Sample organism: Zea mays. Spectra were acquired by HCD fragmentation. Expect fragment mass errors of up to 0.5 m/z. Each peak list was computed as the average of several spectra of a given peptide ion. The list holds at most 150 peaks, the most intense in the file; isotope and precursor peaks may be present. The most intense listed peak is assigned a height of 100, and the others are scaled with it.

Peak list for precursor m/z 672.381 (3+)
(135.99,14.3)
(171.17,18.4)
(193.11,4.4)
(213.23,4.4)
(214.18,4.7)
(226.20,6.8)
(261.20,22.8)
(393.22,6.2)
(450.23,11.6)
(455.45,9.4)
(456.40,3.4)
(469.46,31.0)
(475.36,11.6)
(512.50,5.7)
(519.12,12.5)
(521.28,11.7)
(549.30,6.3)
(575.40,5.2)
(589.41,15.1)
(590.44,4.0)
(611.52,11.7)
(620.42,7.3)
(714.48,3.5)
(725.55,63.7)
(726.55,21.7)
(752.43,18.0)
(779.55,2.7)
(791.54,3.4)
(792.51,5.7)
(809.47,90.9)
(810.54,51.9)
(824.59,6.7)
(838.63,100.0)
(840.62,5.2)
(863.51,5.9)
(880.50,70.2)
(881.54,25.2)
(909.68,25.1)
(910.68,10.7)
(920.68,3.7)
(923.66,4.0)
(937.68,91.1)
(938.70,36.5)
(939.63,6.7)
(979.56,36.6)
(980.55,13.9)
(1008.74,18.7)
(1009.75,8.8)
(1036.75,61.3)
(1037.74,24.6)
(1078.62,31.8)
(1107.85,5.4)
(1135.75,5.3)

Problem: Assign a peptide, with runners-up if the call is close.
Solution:
- LRELVNLVVVAGYNDVNK (confidence 0.99)

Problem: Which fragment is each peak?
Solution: 261.20 (y2); 469.46 (b8++); 475.36 (y4); 512.50 (b4); 519.12 (b9++); 589.41 (y5); 590.44 (y5 iso1); 611.52 (b5); 725.55 (b6); 726.55 (b6 iso1); 752.43 (y6); 791.54 (y7-H2O); 792.51 (y7-NH3); 809.47 (y7); 810.54 (y7 iso1); 838.63 (b7); 863.51 (y8-NH3); 880.50 (y8); 881.54 (y8 iso1); 909.68 (a8); 920.68 (b8-NH3); 937.68 (b8); 938.70 (b8 iso1); 979.56 (y9); 980.55 (y9 iso1); 1008.74 (a9); 1036.75 (b9); 1037.74 (b9 iso1); 1078.62 (y10); 1135.75 (b10)

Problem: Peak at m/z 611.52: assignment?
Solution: Ion b5 is the peak at m/z 611.52: the first 5 residues (LRELV), charge 1+.

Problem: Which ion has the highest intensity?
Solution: m/z 838.63 is labelled b7, which refers to the first 7 residues (LRELVNL), charge 1+.